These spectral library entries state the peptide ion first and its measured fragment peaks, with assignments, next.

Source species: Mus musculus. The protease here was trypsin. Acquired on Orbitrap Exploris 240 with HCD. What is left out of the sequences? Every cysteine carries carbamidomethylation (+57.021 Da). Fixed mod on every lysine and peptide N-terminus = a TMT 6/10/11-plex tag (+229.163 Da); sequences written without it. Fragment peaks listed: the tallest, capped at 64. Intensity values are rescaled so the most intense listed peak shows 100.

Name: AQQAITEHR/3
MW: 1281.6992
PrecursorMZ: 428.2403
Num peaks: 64
110.071 95 H immonium
120.081 12
136.076 17
155.082 8
156.077 18
158.092 10 y1-NH3
159.092 13
167.093 21
175.119 59 y1
187.996 8
201.139 14
202.011 14
206.006 28
207.968 7
212.021 7
213.005 11
213.637 13
215.001 10
215.136 17
223.650 18
230.170 36 cleaved tag
233.983 7
247.158 9
252.145 9
265.955 8
273.212 11 a1
275.994 23
279.166 8
285.981 16
295.151 10 y2-NH3
301.207 40 b1
312.178 51 y2
317.202 8
318.234 12
335.997 15
344.020 8
346.036 8
359.028 9
376.275 20
391.969 24
409.980 13
412.240 7 b2-NH3
414.789 23
422.259 8
441.220 12 y3
446.292 52
447.313 10
454.260 8
455.265 10
484.837 20
498.834 19
525.240 7 y4-NH3
529.330 19 a3
540.297 10 b3-NH3
542.268 100 y4
557.324 93 b3
577.352 8
583.339 10
600.367 15 a4
611.335 14 b4-NH3
628.361 50 b4
638.325 7 y5-NH3
655.351 52 y5
726.388 12 y6
Estimated confidence: 0.99

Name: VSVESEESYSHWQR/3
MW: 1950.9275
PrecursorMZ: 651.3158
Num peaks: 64
110.071 64 H immonium
136.075 87 Y immonium
159.091 9 W immonium
171.076 6
175.119 35 y1
181.061 9
189.087 10 int ES-CO
197.103 6 int SH-CO
199.071 20 int ES-H2O
217.082 20 int ES
223.107 15
225.098 14 int SH
230.170 21 cleaved tag
241.082 6 int EE-H2O
259.092 5 int EE
286.150 6 y2-NH3
301.243 10 a1
303.177 22 y2
313.661 33 y4 2+
324.145 9 int HW
328.114 6 int ESE-H2O
329.238 24 b1
346.124 6 int ESE
357.177 17 y5 2+
357.204 6
398.260 5 b2-H2O
411.177 7 int SHW
416.270 48 b2
421.726 6
438.709 6 y6 2+
472.230 8 y3-NH3
482.225 9 y7 2+
487.343 19 a3
489.256 70 y3
497.328 10 b3-H2O
515.338 70 b3
609.288 7 y4-NH3
616.386 14 a4
626.315 51 y4
644.381 100 b4
695.335 6 y5-H2O
696.323 7 y5-NH3
703.419 8 a5
713.346 92 y5
713.402 38 b5-H2O
731.412 64 b5
832.460 18 a6
842.444 13 b6-H2O
860.455 66 b6
876.410 40 y6
945.431 7 y7-H2O
946.418 7 y7-NH3
961.502 8 a7
963.442 62 y7
989.498 30 b7
1048.536 5 a8
1058.520 21 b8-H2O
1074.473 8 y8-H2O
1076.532 21 b8
1092.484 28 y8
1221.529 5 y9
1308.567 10 y10
1309.551 7
1326.623 7 b10
Estimated confidence: 0.99

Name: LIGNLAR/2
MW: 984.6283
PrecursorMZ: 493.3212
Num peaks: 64
110.071 10
112.087 11 R-NH3 immonium
114.066 6
115.086 5
116.070 12
120.081 48
136.076 39
158.092 21 y1-NH3
172.071 4
175.119 97 y1
176.159 6
188.159 4
215.114 5
217.133 12
229.129 16 y2-NH3
230.170 65 cleaved tag
234.641 4
246.156 6 y2
248.639 18
272.171 6
284.158 19
285.155 12 int IGN
315.259 23 a1
342.214 4 y3-NH3
343.254 45 b1
359.240 4 y3
367.229 17
376.275 8
390.209 13
400.276 5
428.343 5 a2
433.297 12
442.323 14
456.256 7 y4-NH3
456.338 27 b2
484.314 5 p-H2O 2+
496.271 29
513.278 5 y5-NH3
513.360 38 b3
530.303 14 y5
531.288 4
537.277 18
539.314 5
567.308 46
572.360 5
599.407 17 a4
626.443 6
627.402 100 b4
627.447 7
634.330 45
643.388 35 y6
686.382 11
712.491 14 a5
714.376 19
740.486 37 b5
741.424 4
756.471 21
801.454 12
810.481 7
811.525 8 b6
813.494 5
827.508 52
828.508 77
831.517 44
Estimated confidence: 0.95

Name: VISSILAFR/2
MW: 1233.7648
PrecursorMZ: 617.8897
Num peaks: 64
110.071 15
112.087 8 R-NH3 immonium
120.081 64 F immonium
133.043 8
136.076 13
141.102 7
146.064 10
158.092 17 y1-NH3
159.113 30
169.061 9
174.058 12
175.119 62 y1
186.087 17
187.108 17
190.097 9
198.087 6
219.112 6
230.170 100 cleaved tag
301.243 29 a1
302.135 7
303.101 11
305.161 17 y2-NH3
315.259 12
322.187 6 y2
329.238 39 b1
343.254 17
376.198 10 y3-NH3
376.275 34
442.323 13 b2
444.302 7
472.297 56
489.360 10
491.257 11
506.310 6 y4
529.355 12 b3
565.282 8
591.370 14
598.376 13 b4-H2O
601.354 7
604.343 9
608.884 7 p-H2O 2+
664.350 20
701.476 10 a5
703.409 7
711.458 16 b5-H2O
720.412 19
729.470 53 b5
748.407 68
777.435 23
793.456 29 y7
805.428 38
822.463 10
842.555 32 b6
863.439 14
905.491 11
906.542 52 y8
913.592 25 b7
933.487 15
962.510 6
1002.508 14
1005.609 19
1076.645 55
1077.646 88
1080.654 40
Estimated confidence: 0.99

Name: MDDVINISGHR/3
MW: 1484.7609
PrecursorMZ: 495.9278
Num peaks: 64
110.071 7 H immonium
133.043 6
158.092 2 y1-NH3
175.119 16 y1
185.164 1
195.088 2 int GH
200.139 5 int IN-CO
228.134 4 int IN
230.170 11 cleaved tag
252.146 2
261.173 2
272.088 2
275.171 14
282.119 2 int SGH
284.176 10
288.162 2
288.654 2
295.152 4 y2-NH3
297.167 5
312.178 2 y2
317.715 3
326.720 2
331.713 6
340.718 10
352.173 2 y3-NH3
367.229 8
369.199 10 y3
376.275 5
433.297 20
439.205 4 y4-NH3
456.231 31 y4
466.297 7
476.238 9 b2
519.280 4
523.320 3
549.334 9
551.303 2 y5-H2O
567.345 18
569.315 12 y5
579.300 4
588.325 3
590.260 3
591.264 100 b3
593.327 36
636.401 2
649.306 2
652.434 2
662.338 6 a4
662.419 5
665.346 2 y6-H2O
666.330 9 y6-NH3
680.429 23
683.358 27 y6
689.333 2
690.332 48 b4
692.396 11
694.326 5
775.423 2 a5
779.415 3 y7-NH3
793.511 8
796.443 3 y7
803.416 9 b5
817.441 1
917.460 8 b6
Estimated confidence: 0.99